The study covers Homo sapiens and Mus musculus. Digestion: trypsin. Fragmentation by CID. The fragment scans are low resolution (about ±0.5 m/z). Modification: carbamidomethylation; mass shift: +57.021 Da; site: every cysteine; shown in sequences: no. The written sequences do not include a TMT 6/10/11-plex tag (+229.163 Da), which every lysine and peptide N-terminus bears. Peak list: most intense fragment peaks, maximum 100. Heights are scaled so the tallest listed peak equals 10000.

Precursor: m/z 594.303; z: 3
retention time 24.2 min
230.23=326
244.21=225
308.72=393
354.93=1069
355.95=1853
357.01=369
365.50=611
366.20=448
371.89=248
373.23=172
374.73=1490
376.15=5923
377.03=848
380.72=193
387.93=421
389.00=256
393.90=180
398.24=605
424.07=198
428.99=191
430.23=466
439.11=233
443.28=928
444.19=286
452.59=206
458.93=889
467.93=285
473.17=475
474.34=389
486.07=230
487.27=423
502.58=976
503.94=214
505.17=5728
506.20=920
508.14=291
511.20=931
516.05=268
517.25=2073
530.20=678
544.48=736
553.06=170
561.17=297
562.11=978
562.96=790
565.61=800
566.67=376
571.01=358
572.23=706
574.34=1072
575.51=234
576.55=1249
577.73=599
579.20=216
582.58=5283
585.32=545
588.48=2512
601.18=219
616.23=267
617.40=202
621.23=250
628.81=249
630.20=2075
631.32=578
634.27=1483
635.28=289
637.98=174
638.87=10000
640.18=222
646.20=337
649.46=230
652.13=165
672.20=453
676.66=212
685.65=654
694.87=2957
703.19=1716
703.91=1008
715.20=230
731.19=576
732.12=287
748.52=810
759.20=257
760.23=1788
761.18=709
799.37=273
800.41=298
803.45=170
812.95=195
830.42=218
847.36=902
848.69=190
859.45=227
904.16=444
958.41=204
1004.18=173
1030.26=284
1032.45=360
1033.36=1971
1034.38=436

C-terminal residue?
Lysine, written K.

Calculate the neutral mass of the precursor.
Neutral mass: 1779.887 Da; formula: (m/z − 1.00728) × 3.

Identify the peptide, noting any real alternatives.
NVSTESGENEEK
Confidence in the match: secure, 99%
Close rivals: nothing close

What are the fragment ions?
638.87 b10^2+, 376.15 y1, 505.17 y2, 588.48 prec-H2O^3+, 517.25 b8^2+, 1033.36 b8, 760.23 b5, 703.19 b11^2+, 374.73 y4^2+, 634.27 y3, 574.34 b9^2+, 511.20 y7^2+, 443.28 b2, 506.20 y2 iso1, 847.36 b6, 377.03 y1 iso1, 761.18 b5 iso1, 530.20 b3, 1034.38 b8 iso1, 635.28 y3 iso1, 444.19 b2 iso1, 616.23 y3-H2O

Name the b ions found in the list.
b2, b3, b5, b6, b8, b9, b10 and b11.

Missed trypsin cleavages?
None were missed.

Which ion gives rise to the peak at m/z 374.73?
The m/z 374.73 peak is y4^2+, meaning the last 4 residues (NEEK), charge 2+.